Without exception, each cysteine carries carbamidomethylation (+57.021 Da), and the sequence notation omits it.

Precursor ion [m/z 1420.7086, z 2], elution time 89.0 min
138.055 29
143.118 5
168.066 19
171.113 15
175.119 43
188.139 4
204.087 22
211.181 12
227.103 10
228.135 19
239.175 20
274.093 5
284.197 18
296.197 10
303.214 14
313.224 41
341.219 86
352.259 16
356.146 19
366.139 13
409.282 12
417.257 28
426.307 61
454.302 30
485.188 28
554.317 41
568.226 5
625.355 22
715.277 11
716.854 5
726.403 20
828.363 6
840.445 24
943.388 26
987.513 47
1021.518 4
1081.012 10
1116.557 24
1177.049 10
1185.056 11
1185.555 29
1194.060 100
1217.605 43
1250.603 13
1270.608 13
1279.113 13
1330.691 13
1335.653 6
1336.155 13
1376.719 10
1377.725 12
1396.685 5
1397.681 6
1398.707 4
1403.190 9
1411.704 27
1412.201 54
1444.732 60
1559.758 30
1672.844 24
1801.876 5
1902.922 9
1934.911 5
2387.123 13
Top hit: GLLGLPEEETELDNLTEFNTAHNKR
Confidence: almost certain
Runners-up: n/a
Molecular formula: C122H194N34O44 | Calculated monoisotopic mass: 2839.3988 Da | Order not fixed by the main ion series: G1-L2, P6-E7
Marked peaks:
175.12 → y1
303.21 → y2
417.26 → y3
554.32 → y4
625.36 → y5
726.40 → y6
840.45 → y7
987.51 → y8
1116.56 → y9
1217.61 → y10
1330.69 → y11
1444.73 → y12
1559.76 → y13
1672.84 → y14
1801.88 → y15
1902.92 → y16
1081.01 → y18^2+
2387.12 → y20
1194.06 → y20^2+
1250.60 → y21^2+
1279.11 → y22^2+
1335.65 → y23^2+
171.11 → b2
284.20 → b3
341.22 → b4
454.30 → b5
1396.69 → b13
1185.06 → y20-H2O^2+
1185.56 → y20-NH3^2+
1270.61 → y22-NH3^2+
1021.52 → b10-H2O
143.12 → a2
313.22 → a4
426.31 → a5
1411.70 → p-H2O^2+
1412.20 → p-NH3^2+
227.10 → int. PE
228.14 → int. NL
356.15 → int. PEE
485.19 → int. PEEE
715.28 → int. PEEETE
1336.16 → y23^2+ isotope
1397.68 → b13 isotope

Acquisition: Species: Homo sapiens. Conditions of this sample: material: bladder tissue; method: LC-MS/MS, Q Exactive HF. The enzyme used for digestion was trypsin. Which fragmentation method? HCD.